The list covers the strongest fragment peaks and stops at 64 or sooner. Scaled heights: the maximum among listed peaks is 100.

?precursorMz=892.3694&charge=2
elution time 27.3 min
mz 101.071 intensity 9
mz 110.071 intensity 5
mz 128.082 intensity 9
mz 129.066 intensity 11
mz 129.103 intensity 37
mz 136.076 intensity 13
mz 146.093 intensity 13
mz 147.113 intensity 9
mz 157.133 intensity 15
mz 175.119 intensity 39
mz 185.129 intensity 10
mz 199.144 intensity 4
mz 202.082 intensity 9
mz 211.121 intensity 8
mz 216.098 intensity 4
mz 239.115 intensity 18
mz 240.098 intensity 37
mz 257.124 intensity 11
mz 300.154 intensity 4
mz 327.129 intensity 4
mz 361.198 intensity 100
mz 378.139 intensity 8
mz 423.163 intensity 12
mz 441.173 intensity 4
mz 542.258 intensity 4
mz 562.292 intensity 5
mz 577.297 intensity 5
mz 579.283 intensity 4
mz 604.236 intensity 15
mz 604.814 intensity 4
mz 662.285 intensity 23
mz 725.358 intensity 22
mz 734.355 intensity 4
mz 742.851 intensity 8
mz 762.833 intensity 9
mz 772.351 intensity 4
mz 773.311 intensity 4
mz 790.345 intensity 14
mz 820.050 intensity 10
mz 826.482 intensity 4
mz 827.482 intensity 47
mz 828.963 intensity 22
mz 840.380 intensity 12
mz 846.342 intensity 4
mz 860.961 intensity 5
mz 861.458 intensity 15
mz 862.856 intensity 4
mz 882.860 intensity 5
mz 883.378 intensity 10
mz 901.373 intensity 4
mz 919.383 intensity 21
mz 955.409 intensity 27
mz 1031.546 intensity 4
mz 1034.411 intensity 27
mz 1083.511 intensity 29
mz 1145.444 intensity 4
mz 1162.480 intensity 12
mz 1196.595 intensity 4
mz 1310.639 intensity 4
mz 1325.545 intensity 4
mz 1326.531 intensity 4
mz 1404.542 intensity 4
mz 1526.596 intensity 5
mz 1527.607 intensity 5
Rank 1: QQSNYQDEQGEDWR at M+1 - 90%
PTMs: none
Formula: C73H103N23O30
Intensity explained: 49%
Backbone bonds with an ion: 9 of 13
Species: Homo sapiens
Order not shown by the fragments: S3-N4, G10-D12
Peak labels: y1 +R (175.119), y2 +W (361.198), y5 +GED (662.285), y6 +Q (790.345), y7 +E (919.383), y8 +D (1034.411), y9 +Q (1162.480), y10 +Y (1325.545), y12 +SN (1526.596), b2 +QQ (257.124), y6-H2O (772.351), y6-NH3 (773.311), y7-H2O (901.373), y9-NH3 (1145.444), b2-H2O (239.115), b2-NH3 (240.098), b3-NH3 (327.129), b4-NH3 (441.173), b5-NH3 (604.236), b7-H2O (846.342), b12-H2O (1404.542), a1 (101.071), parent-H2O^2 (882.860), int(SN) (202.082), int(QS) (216.098), Y immonium (136.076), y12 M+1 (1527.607)

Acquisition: In terms of species, the sample is from Homo sapiens. The study identifies the protein content of purified human centrosomes. Two independently prepared centrosome fractions were analysed by nanoLC-MS/MS and their protein contents compared. Conditions of this sample: material: purified centrosomes; extract: centrosome fraction; method: nanoLC-MS/MS, Q Exactive. Enzymatic digestion was performed using trypsin. Fragmentation technique: HCD.